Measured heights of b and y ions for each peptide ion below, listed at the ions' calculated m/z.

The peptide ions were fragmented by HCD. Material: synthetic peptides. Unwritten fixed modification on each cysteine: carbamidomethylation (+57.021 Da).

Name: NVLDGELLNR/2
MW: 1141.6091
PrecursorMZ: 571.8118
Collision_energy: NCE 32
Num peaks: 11
175.119 100 y1
214.119 589 b2
289.162 50 y2
327.203 130 b3
402.246 80 y3
465.256 90 y8^2
515.330 130 y4
644.373 50 y5
701.394 350 y6
816.421 999 y7
929.505 939 y8

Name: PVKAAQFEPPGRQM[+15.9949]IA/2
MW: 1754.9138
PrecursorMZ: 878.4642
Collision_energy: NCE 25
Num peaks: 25
197.128 50 b2
325.223 120 b3
350.174 10 y3
396.261 120 b4
467.298 130 b5
478.233 20 y4
595.356 140 b6
634.334 10 y5
691.356 10 y6
703.881 20 b13^2
742.425 160 b7
777.398 110 b14^2
780.404 290 y14^2
788.408 60 y7
829.938 50 y15^2
833.940 260 b15^2
871.467 719 b8
885.461 999 y8
968.520 30 b9
1014.504 170 y9
1161.572 160 y10
1278.695 30 b12
1289.631 100 y11
1360.668 100 y12
1431.705 80 y13

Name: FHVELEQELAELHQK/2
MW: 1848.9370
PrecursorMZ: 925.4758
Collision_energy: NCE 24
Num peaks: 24
275.171 400 y2
285.135 999 b2
384.203 799 b3
412.230 400 y3
513.246 400 b4
525.314 400 y4
626.330 400 b5
725.394 400 y6
755.372 400 b6
783.412 400 y13^2
838.478 200 y7
851.942 400 y14^2
852.423 599 b14^2
883.431 200 b7
967.521 200 y8
1012.473 200 b8
1095.579 400 y9
1125.557 400 b9
1224.622 599 y10
1325.637 400 b11
1337.706 400 y11
1438.721 200 b12
1466.749 799 y12
1565.817 599 y13

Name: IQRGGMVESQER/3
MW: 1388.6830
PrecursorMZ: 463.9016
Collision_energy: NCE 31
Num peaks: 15
175.119 160 y1
260.130 10 y4^2
304.162 90 y2
322.171 20 b6^2
432.220 140 y3
512.294 170 b5
519.252 859 y4
574.777 130 y10^2
638.807 480 y11^2
643.334 909 b6
648.295 999 y5
742.403 230 b7
747.363 190 y6
871.445 60 b8
992.447 20 y9

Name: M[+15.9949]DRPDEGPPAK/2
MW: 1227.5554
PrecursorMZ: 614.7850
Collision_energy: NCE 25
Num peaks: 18
147.113 180 y1
263.070 20 b2
315.203 100 y3
409.161 50 b7^2
412.255 190 y4
419.171 100 b3
457.687 240 b8^2
469.277 619 y5
483.754 549 y9^2
506.214 220 b9^2
541.732 100 b10^2
598.320 929 y6
631.250 999 b5
760.293 549 b6
810.399 110 y8
817.315 320 b7
914.367 80 b8
1082.457 250 b10

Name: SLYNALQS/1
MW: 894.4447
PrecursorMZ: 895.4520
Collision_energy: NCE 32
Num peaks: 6
201.123 230 b2
234.108 210 y2
364.187 160 b3
478.230 160 b4
549.267 999 b5
662.351 140 b6

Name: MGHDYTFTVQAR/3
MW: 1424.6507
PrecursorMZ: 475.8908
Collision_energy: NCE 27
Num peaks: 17
175.119 110 y1
237.145 80 y4^2
246.156 160 y2
287.669 40 y5^2
326.128 50 b3
353.137 50 b6^2
361.203 30 y6^2
374.215 959 y3
441.155 90 b4
473.283 829 y4
477.195 70 b8^2
574.331 999 y5
604.218 100 b5
705.266 350 b6
721.399 210 y6
852.334 160 b7
953.382 90 b8

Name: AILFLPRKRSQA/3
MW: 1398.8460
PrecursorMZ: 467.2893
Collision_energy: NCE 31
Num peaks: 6
185.128 70 b2
421.751 30 y7^2
478.293 50 y8^2
551.828 290 y9^2
608.370 999 y10^2
664.912 50 y11^2

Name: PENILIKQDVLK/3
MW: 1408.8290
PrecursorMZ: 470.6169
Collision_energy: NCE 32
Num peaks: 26
147.113 709 y1
227.103 330 b2
260.197 270 y2
341.146 769 b3
359.265 190 y3
365.727 140 y6^2
422.269 80 y7^2
454.230 999 b4
468.779 40 b8^2
474.292 160 y4
478.811 100 y8^2
526.293 410 b9^2
535.353 80 y9^2
567.314 549 b5
575.827 30 b10^2
592.374 160 y10^2
602.351 450 y5
656.895 330 y11^2
680.398 180 b6
730.446 639 y6
843.530 360 y7
936.551 30 b8
956.614 200 y8
1051.578 70 b9
1069.698 20 y9
1150.647 40 b10

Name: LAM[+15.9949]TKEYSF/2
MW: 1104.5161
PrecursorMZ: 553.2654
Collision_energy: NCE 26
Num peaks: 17
166.086 859 y1
185.128 559 b2
253.118 539 y2
332.164 220 b3
427.210 50 b7^2
433.212 60 b4
461.205 300 y7^2
470.726 60 b8^2
496.723 260 y8^2
561.307 40 b5
673.319 180 y5
690.349 140 b6
774.367 619 y6
853.412 360 b7
921.402 999 y7
940.444 440 b8
992.439 470 y8

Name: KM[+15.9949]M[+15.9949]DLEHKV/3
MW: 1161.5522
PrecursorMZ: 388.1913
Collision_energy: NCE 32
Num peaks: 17
118.086 161 y1
192.124 236 y3^2
212.090 86 b3^2
246.181 880 y2
269.604 75 b4^2
276.138 236 b2
313.187 225 y5^2
370.701 54 y6^2
383.240 999 y3
423.173 150 b3
444.218 107 y7^2
512.283 462 y4
538.200 880 b4
625.367 118 y5
651.284 75 b5
740.394 204 y6
780.327 43 b6

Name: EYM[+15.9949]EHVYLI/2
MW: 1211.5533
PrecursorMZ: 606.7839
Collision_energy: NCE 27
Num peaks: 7
132.102 948 y1
245.186 999 y2
484.695 186 b7^2
706.250 169 b5
805.319 643 b6
968.382 880 b7
1081.466 457 b8

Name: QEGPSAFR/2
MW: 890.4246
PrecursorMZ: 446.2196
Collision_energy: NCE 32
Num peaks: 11
175.119 210 y1
258.108 50 b2
289.158 320 y5^2
315.130 10 b3
317.669 50 y6^2
322.187 270 y2
393.224 270 y3
480.257 500 y4
577.309 310 y5
634.331 999 y6
763.373 110 y7

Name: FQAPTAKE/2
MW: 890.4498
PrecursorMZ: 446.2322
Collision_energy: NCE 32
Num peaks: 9
148.060 110 y1
273.150 140 y5^2
276.134 879 b2
276.155 190 y2
347.193 210 y3
448.240 140 y4
545.293 829 y5
616.330 999 y6
744.389 70 y7